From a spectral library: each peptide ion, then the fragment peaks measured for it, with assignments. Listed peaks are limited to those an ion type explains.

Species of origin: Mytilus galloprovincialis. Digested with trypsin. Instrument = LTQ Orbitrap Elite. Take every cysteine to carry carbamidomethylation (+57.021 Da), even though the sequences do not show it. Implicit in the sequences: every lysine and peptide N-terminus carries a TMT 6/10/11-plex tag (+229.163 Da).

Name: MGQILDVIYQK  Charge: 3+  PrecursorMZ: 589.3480
-----
* 136.075 = 11% immonium Y
* 230.170 = 15% intact tag
* 376.275 = 25% y1
* 504.332 = 17% y2
* 546.289 = 31% b3
* 659.371 = 25% b4
* 667.399 = 23% y3
* 780.478 = 8% y4
* 887.483 = 100% b6
* 986.552 = 24% b7
-----
Chance of being right: 0.99

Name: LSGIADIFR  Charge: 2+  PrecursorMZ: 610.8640
-----
* 112.087 = 6% immonium R-NH3
* 120.081 = 17% immonium F
* 158.093 = 12% y1-NH3
* 175.119 = 39% y1
* 230.170 = 43% intact tag
* 300.156 = 5% IAD internal
* 305.161 = 12% y2-NH3
* 315.261 = 14% a1
* 343.255 = 9% b1
* 435.272 = 47% y3
* 487.308 = 19% b3
* 572.397 = 8% a4
* 600.393 = 21% b4
* 786.456 = 100% b6
* 791.443 = 11% y7
* 878.473 = 35% y8
* 899.540 = 14% b7
-----
Chance of being right: 0.99

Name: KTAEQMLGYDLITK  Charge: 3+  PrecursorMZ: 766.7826
-----
* 136.076 = 24% immonium Y
* 230.170 = 100% intact tag
* 336.119 = 18% GYD internal
* 376.277 = 60% y1
* 477.325 = 84% y2
* 508.810 = 9% b5++
* 587.426 = 10% b1
* 590.408 = 52% y3
* 703.493 = 43% y4
* 818.519 = 46% y5
* 888.557 = 27% b4
* 981.580 = 15% y6
* 988.613 = 15% a5
* 1016.617 = 50% b5
* 1038.607 = 63% y7
* 1119.653 = 13% a6
* 1147.642 = 14% b6
* 1151.694 = 23% y8
* 1282.723 = 19% y9
* 1317.773 = 13% b8
* 1595.842 = 17% b10
* 1711.893 = 9% y13
-----
Chance of being right: 0.99

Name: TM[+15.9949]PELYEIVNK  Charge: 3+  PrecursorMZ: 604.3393
-----
* 136.075 = 74% immonium Y
* 230.169 = 63% intact tag
* 376.274 = 90% y1
* 490.317 = 95% y2
* 589.385 = 100% y3
* 704.344 = 53% b4
* 817.432 = 72% b5
* 1109.530 = 49% b7
-----
Chance of being right: 0.90
Also possible: TM[+15.9949]PELYELVNK (0.05)

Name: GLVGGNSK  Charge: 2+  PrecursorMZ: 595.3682
-----
* 230.170 = 100% intact tag
* 287.192 = 22% b1
* 372.281 = 25% a2
* 376.276 = 24% y1
* 400.276 = 28% b2
* 463.308 = 9% y2
* 471.348 = 12% a3
* 499.344 = 17% b3
* 556.366 = 7% b4
* 613.390 = 8% b5
* 634.371 = 10% y4
* 691.395 = 36% y5
* 727.429 = 8% b6
* 790.467 = 13% y6
* 814.461 = 7% b7
* 1189.730 = 63% p
-----
Chance of being right: 0.99